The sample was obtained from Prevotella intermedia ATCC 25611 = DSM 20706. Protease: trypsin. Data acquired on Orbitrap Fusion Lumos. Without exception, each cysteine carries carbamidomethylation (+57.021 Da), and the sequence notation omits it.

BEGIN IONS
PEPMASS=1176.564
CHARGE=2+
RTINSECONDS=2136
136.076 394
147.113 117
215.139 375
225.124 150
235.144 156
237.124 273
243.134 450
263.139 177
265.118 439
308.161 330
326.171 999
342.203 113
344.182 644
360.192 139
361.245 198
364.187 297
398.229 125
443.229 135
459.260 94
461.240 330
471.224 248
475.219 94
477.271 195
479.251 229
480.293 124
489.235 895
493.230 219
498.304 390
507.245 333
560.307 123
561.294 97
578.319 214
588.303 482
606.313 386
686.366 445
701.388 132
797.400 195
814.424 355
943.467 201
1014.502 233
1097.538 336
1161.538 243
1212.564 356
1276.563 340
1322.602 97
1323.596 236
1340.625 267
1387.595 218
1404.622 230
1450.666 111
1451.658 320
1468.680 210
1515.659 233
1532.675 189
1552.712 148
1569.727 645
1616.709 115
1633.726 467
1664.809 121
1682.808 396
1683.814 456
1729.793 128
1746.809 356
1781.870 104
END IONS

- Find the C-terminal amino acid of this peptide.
  The residue is lysine (K).

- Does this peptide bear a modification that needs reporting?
  Yes. Modification list: oxidation on M11.

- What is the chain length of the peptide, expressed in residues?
  20 residues.

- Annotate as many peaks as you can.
  * 147.113 = y1
* 361.245 = y3
* 498.304 = y4
* 686.366 = y6
* 814.424 = y7
* 943.467 = y8
* 1014.502 = y9
* 1161.538 = y10
* 1276.563 = y11
* 1404.622 = y12
* 1532.675 = y13
* 1633.726 = y14
* 1746.809 = y15
* 243.134 = b2
* 344.182 = b3
* 507.245 = b4
* 606.313 = b5
* 480.293 = y4-H2O
* 797.400 = y7-NH3
* 1097.538 = y10-CH4SO
* 1212.564 = y11-CH4SO
* 1340.625 = y12-CH4SO
* 1387.595 = y12-NH3
* 1468.680 = y13-CH4SO
* 1515.659 = y13-NH3
* 1569.727 = y14-CH4SO
* 1616.709 = y14-NH3
* 1682.808 = y15-CH4SO
* 1729.793 = y15-NH3
* 225.124 = b2-H2O
* 326.171 = b3-H2O
* 489.235 = b4-H2O
* 588.303 = b5-H2O
* 701.388 = b6-H2O
* 215.139 = a2
* 479.251 = a4
* 578.319 = a5
* 235.144 = internal-YV-CO
* 237.124 = internal-TY-CO
* 263.139 = internal-YV
* 265.118 = internal-TY
* 364.187 = internal-TYV
* 477.271 = internal-LTYV
* 136.076 = imm Y
* 1683.814 = y15-CH4SO isotope

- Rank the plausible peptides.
  #1 ELTYVLTQQDM[Oxidation]AEQGMHTIK [almost certain, 99%]

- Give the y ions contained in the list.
  y1, y3, y4, y6, y7, y8, y9, y10, y11, y12, y13, y14 and y15.

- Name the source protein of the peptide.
  2,3-bisphosphoglycerate-independent phosphoglycerate mutase (gpmI, A0A2D3NC18), residues 261 to 280.

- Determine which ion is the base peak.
  At m/z 326.171 the ion is b3-H2O, which denotes the first 3 residues (ELT), charge 1+ after loss of water.